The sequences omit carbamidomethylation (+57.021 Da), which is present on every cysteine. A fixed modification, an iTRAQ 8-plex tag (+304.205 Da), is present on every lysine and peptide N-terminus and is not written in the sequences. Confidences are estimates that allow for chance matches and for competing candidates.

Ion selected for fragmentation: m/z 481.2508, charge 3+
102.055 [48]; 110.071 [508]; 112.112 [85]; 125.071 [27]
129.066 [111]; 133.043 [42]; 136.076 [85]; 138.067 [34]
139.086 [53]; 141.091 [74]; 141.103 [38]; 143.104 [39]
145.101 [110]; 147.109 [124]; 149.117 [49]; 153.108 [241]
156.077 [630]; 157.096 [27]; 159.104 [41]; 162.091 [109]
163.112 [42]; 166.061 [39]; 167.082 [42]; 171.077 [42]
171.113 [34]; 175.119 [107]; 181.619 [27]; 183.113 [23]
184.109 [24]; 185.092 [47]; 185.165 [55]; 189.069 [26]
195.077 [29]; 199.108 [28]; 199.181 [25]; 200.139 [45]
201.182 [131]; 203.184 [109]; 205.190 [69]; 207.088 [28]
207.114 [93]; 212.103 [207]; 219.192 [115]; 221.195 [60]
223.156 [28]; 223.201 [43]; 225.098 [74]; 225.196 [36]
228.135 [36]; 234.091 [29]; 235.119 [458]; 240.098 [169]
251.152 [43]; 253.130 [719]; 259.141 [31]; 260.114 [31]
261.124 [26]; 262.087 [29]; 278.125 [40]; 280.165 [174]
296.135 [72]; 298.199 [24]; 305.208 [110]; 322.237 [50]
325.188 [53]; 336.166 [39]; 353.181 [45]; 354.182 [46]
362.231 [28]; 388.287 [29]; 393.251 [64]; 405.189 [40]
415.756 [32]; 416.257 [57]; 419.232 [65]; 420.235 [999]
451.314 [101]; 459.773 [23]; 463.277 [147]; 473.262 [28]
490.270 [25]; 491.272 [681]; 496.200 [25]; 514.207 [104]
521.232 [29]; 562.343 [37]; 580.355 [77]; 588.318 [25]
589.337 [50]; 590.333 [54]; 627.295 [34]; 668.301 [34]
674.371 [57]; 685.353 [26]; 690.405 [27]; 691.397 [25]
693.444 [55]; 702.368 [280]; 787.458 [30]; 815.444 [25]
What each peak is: b1 (420.235), y2 (253.130), b2 (491.272), y1 (156.077), H immonium (110.071), y2-H2O (235.119), b4 (702.368), internal PN (212.103), a2 (463.277), y4 (514.207), a4 (674.371), internal PNL (325.188), y3 (354.182), internal NL-CO (200.139), C(cam) immonium (133.043), y3-H2O (336.166), internal NL (228.135), internal TP-CO (171.113), y1-H2O (138.067), y5 (627.295), a5 (787.458), internal CT (262.087), internal CT-CO (234.091), internal TP (199.108), b2-H2O (473.262), b4-NH3 (685.353), y4-H2O (496.200), b5 (815.444), b3 (588.318), internal PN-CO (184.109)
Sequence: DAPNLICTPH
Confidence: secure, 99%
Error: -2.2 ppm | Intensity explained: 56% | Cleavages seen: 9 of 9 | Measured neutral mass: 1440.731 Da | Cleavage: one end was not made by the enzyme | Order taken from the database: none

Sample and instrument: In terms of species, the sample is from Capra hircus. Experimental condition: strain: Anhui white goat; material: ovary; itraq mix: prepubertal and pubertal ovaries. Peptides were produced with trypsin as the protease. Instrument of acquisition: Q Exactive HF.